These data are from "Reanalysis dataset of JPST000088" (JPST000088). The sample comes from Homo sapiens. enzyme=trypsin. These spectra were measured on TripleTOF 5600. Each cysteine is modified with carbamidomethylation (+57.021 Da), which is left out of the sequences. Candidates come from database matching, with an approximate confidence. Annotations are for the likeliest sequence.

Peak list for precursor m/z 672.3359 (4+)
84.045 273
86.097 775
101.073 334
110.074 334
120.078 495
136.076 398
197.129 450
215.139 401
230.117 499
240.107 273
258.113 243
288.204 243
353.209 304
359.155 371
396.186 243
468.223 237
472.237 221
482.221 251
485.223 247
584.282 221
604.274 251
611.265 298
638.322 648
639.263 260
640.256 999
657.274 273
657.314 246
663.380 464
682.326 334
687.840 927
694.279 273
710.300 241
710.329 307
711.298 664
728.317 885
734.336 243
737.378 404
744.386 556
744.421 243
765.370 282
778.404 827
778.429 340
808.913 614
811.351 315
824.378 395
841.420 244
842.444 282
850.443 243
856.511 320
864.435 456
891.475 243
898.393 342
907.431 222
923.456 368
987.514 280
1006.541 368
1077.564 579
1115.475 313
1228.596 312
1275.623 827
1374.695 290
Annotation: 737.378 = y6; 987.514 = y8 +HL; 1275.623 = y11 +GCA; 638.322 = y11(2+); 1374.695 = y12 +V; 687.840 = y12(2+); 744.386 = y13(2+) +I; 808.913 = y14(2+) +E; 923.456 = y16(2+) +TQ; 657.274 = b6; 728.317 = b7 +A; 841.420 = b8 +I; 864.435 = y15-17(2+); 396.186 = b4-18; 639.263 = b6-18; 640.256 = b6-17; 710.300 = b7-18; 711.298 = b7-17; 824.378 = b8-17; 101.073 = a1; 197.129 = int. IT-18; 215.139 = int. IT; 359.155 = int. TQE; 472.237 = int. ITQE; 84.045 = immonium E-18; 86.097 = immonium L/I; 110.074 = immonium H; 136.076 = immonium Y
Peptide: QLGDNEAITQEIVGCAHLENYALK (high, 90%)
Molecular formula: C115H184N32O40S
Calculated monoisotopic mass: 2685.3068 Da
Precursor error: +2.8 ppm
Share of listed intensity explained: 55%
Bond coverage: 9 of 23
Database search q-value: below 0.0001
Protein: Vacuolar protein sorting-associated protein VTA1 homolog (VTA1, Q9NP79)
Organism: Homo sapiens
Observed mass: 2685.314 Da